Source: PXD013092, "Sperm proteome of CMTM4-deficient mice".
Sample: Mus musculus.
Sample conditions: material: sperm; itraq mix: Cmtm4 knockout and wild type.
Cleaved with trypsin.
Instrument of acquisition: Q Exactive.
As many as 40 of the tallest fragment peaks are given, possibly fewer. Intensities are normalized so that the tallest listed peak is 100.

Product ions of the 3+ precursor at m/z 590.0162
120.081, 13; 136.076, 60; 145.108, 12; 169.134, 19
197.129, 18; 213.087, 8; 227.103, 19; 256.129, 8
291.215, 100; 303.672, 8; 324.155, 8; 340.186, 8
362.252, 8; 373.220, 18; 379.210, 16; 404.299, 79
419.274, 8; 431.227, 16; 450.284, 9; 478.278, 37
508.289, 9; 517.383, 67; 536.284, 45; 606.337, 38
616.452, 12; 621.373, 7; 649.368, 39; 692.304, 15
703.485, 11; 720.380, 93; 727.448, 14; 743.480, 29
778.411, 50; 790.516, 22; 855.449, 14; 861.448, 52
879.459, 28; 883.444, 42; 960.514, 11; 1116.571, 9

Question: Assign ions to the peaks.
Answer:
y1+ +K[iTRAQ4plex]: 291.215
y2+ +L: 404.299
y3+ +L: 517.383
y4+ +V: 616.452
y5+ +S: 703.485
y6+ +S: 790.516
b2+ +[iTRAQ4plex]-ID: 373.220
b3+ +Y: 536.284
b4+ +L: 649.368
b5+ +E: 778.411
b6+ +T: 879.459
b6-H2O+: 861.448
b7-H2O+: 960.514
a3+: 508.289
a4+: 621.373
imm Y: 136.076
cleaved tag: 145.108

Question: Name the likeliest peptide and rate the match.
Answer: [iTRAQ4plex]-IDYLETVSSVLLK[iTRAQ4plex] (confidence 0.99)

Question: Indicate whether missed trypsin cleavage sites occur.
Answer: None were missed.

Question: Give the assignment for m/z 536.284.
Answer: For m/z 536.284, the assignment is b3+: the first 3 residues (IDY), charge 1+.

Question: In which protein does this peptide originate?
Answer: Dynein axonemal heavy chain 17 (Dnah17, Q69Z23), residues 6 to 18.

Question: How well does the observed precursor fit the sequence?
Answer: The deviation from the calculated m/z of 590.0164 is -0.3 ppm.